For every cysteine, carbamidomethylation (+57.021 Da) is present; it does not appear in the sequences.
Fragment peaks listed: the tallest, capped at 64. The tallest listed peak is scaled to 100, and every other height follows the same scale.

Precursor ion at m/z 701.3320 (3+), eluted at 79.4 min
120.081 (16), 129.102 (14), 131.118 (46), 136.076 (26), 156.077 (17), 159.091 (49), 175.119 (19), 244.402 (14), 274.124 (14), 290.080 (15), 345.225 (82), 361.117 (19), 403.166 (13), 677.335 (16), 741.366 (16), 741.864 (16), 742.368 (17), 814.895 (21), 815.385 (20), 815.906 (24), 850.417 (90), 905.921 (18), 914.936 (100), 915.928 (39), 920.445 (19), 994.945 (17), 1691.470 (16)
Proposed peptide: ICEAFGANRYPFSEDLGR (prob. 99%)
Modifications: only the fixed ones | Precursor mass error: +2.6 ppm | Intensity explained: 69% | Bonds covered: 9 of 17 | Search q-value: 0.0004 | Observed mass: 2100.974 Da | Residues whose order the peaks leave open: G6-A7, N8-Y10, P11-D15, L16-G17
Annotated peaks: 120.081 (Imm-F), 136.076 (Imm-Y), 175.119 (y1), 274.124 (b2), 290.080 (int(CE)), 345.225 (y3), 361.117 (int(CEA)), 403.166 (b3), 677.335 (y11²⁺), 741.366 (y13²⁺), 741.864 (y13²⁺ 13C), 742.368 (y13²⁺ 13C2), 814.895 (y14²⁺), 850.417 (y15²⁺), 905.921 (y16-H2O²⁺), 914.936 (y16²⁺), 920.445 (y8), 994.945 (y17²⁺)

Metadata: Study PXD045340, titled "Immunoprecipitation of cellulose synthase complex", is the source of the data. Taxon: Arabidopsis thaliana. Proteolysis: trypsin. Mass spectrometer Q Exactive, fragmentation HCD.